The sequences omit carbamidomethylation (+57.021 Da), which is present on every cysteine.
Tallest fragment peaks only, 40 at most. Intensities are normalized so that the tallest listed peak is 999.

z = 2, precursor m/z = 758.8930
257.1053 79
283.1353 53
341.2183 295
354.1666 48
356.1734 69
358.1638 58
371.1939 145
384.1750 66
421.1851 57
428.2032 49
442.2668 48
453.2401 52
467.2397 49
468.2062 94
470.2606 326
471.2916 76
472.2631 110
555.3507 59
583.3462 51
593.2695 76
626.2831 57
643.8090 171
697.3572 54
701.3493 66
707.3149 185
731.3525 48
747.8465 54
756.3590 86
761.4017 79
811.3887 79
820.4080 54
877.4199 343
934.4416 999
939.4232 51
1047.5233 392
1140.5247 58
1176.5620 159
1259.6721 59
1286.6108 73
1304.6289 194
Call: IVQELGGINTAMDR
Match probability: 99%
Other possibilities: none found
Molecular formula: C63H109N19O22S
Monoisotopic mass: 1515.7715 Da
Error: -0.1 ppm
Explained intensity: 72%
Bond coverage: 9 of 13
Neutral mass: 1515.771 Da
Order taken from the database: I1-V2, T10-A11, M12-R14
Ions assigned: 341.2183 b3, 371.1939 internal-QEL, 421.1851 y3, 442.2668 a4, 453.2401 b4-NH3, 470.2606 b4, 555.3507 a5, 583.3462 b5, 593.2695 y5, 643.8090 y12-H2O++, 707.3149 y6, 820.4080 y7, 877.4199 y8, 934.4416 y9, 1047.5233 y10, 1176.5620 y11, 1286.6108 y12-H2O, 1304.6289 y12

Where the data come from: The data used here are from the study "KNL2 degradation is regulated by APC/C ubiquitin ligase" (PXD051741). Derived from Arabidopsis thaliana. Sample conditions: extract: IgG bead affinity purification, in-gel tryptic digest. Protease for the digest: trypsin. The instrument was maXis.